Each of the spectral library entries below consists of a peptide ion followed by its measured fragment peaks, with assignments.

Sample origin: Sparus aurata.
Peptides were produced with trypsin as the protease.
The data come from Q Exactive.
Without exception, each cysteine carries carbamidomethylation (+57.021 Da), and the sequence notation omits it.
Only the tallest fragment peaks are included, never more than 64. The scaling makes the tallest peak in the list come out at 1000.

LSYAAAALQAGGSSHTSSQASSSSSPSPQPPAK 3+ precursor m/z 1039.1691
282.893, 127; 284.159, 112; 315.202, 90 = y3; 322.138, 124 = internal-SYA; 346.175, 143 = b3-H2O; 375.165, 131; 393.174, 105 = internal-SYAA; 394.242, 56 = y4-H2O
398.238, 57; 412.253, 1000 = y4; 419.190, 54; 435.222, 78 = b4; 442.013, 96; 446.202, 244; 461.238, 94; 464.211, 71
478.263, 57; 488.249, 70 = b5-H2O; 517.238, 179; 535.250, 98; 559.285, 90 = b6-H2O; 577.295, 117 = b6; 620.333, 55 = y6-NH3; 630.322, 104 = b7-H2O
637.364, 184 = y6; 648.333, 117 = b7; 761.412, 74 = b8; 785.833, 84; 821.450, 397 = y8; 908.483, 65 = y9; 960.511, 94 = b10; 995.513, 66 = y10
1021.573, 52; 1021.964, 59; 1069.987, 69 = y23-NH3^2; 1078.489, 168 = y23^2; 1082.544, 117 = y11; 1114.010, 165 = y24^2; 1114.508, 271 = y24^2 isotope; 1161.617, 96
1169.029, 71 = y25-H2O^2; 1169.548, 164; 1170.025, 206; 1178.036, 101 = y25^2; 1226.068, 56 = y26-NH3^2; 1234.583, 186 = y26^2; 1256.606, 186 = y13; 1270.098, 176 = y27^2
1305.617, 191 = y28^2; 1327.640, 86 = y14; 1333.630, 53; 1341.144, 83 = y29^2; 1341.631, 155; 1377.658, 66; 1455.701, 59 = y15; 1542.724, 84 = y16
1629.753, 87 = y17; 1631.743, 66; 1720.628, 59; 1730.814, 61 = y18; 1768.093, 82; 1815.755, 73; 2138.550, 54; 2623.278, 54
How sure: 0.99

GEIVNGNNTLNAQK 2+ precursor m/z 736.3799
102.055, 218 = Imm-E; 110.071, 260; 110.503, 174; 120.080, 170; 129.101, 694 = y1-H2O; 130.086, 330 = y1-NH3; 136.075, 171; 143.081, 121
144.331, 168; 147.112, 633 = y1; 159.075, 183 = a2; 175.118, 314; 185.127, 223; 185.164, 189; 187.070, 672 = b2; 196.450, 144
216.097, 341; 234.143, 438; 256.164, 154; 257.123, 167; 258.143, 301 = y2-NH3; 272.159, 301 = a3; 275.170, 206 = y2; 282.891, 144
288.201, 437; 300.153, 1000 = b3; 306.159, 142; 334.153, 121; 346.206, 161 = y3; 385.217, 163; 386.200, 245 = y7-NH3^2; 391.231, 576
403.227, 208; 433.227, 165; 442.020, 170; 443.223, 115 = y4-NH3; 460.249, 350 = y4; 474.234, 129; 477.215, 188; 479.232, 122
522.272, 156; 550.294, 151; 565.754, 131; 573.331, 150 = y5; 592.314, 121; 663.362, 122; 672.349, 168; 674.377, 115 = y6
680.333, 142; 714.821, 138; 719.353, 380; 720.334, 508; 785.816, 153; 881.429, 242; 892.373, 124; 893.366, 114
959.484, 365 = y9; 1018.484, 236; 1056.499, 281 = y10-NH3; 1073.526, 685 = y10; 1108.511, 171; 1126.514, 155; 1172.589, 230 = y11; 1185.460, 188
How sure: 0.99